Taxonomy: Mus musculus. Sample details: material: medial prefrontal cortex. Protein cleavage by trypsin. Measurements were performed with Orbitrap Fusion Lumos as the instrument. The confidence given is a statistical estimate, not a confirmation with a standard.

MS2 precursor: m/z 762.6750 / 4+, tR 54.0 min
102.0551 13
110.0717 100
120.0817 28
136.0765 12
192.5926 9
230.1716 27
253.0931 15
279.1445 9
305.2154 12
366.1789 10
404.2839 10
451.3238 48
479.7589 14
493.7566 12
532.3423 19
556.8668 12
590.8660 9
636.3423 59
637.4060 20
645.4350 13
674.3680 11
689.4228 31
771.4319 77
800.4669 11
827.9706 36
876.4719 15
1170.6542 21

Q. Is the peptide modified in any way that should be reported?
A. Yes - a TMTpro tag on the N-terminus, a TMTpro tag on K5 and a TMTpro tag on K17.

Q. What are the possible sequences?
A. [+304.2071]-VQFAK[+304.2071]DEDLHDILDYWK[+304.2071]
Conf.: almost certain, 99%

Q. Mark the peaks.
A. 102.0551: immonium E, 110.0717: immonium H, 120.0817: immonium F, 136.0765: immonium Y, 253.0931: int. HD, 305.2154: tag ion, 366.1789: int. DLH, 404.2839: b1, 451.3238: y1, 532.3423: b2, 636.3423: b11 3+, 637.4060: y2, 771.4319: b8 2+, 800.4669: y3, 827.9706: b9 2+

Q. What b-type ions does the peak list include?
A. b1, b2, b8, b9 and b11.

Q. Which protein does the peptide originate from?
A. Protein ELFN1 (Elfn1, Q8C8T7), residues 804 to 820; it is shared, with other genes numbering 1.